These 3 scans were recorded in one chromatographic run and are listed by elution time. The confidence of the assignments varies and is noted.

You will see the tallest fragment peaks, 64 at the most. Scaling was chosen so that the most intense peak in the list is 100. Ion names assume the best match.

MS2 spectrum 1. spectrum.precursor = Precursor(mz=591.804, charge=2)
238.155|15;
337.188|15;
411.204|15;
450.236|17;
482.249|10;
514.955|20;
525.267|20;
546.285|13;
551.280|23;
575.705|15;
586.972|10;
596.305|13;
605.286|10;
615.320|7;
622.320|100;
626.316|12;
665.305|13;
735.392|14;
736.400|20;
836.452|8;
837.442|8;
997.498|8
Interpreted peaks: nothing assigned
ID: unknown

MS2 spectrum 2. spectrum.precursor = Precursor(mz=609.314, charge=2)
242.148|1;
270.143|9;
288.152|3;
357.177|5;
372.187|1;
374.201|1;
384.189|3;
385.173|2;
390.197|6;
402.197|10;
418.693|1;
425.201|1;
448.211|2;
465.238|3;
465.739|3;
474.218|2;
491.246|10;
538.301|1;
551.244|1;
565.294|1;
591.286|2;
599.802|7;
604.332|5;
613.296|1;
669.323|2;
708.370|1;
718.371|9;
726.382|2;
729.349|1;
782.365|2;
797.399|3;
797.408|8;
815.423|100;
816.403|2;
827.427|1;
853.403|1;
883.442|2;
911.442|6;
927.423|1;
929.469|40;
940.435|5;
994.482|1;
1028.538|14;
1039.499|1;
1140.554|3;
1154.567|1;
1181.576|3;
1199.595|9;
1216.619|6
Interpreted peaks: nothing assigned
ID: no reliable match
A peptide near this m/z would explain some peaks: STVNPNLTNEK, charge 2, m/z 608.81; its peaks: y3 390.197, b4 402.197, y4 491.246, y5 604.332, b6 613.296, y6 718.371, b7 726.382, y7 815.423, b8 827.427, y8 929.469, y9 1028.538

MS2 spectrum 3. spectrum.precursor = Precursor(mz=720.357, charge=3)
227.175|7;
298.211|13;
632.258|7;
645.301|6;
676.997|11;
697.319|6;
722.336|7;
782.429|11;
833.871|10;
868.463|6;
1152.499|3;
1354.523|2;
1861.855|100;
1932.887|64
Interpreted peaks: nothing assigned
ID: no confident match

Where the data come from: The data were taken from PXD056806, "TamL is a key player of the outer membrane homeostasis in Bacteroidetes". Source species: Flavobacterium johnsoniae. The sample: medium: CYE medium. Cleavage enzyme: trypsin. Instrument for these spectra: timsTOF Pro.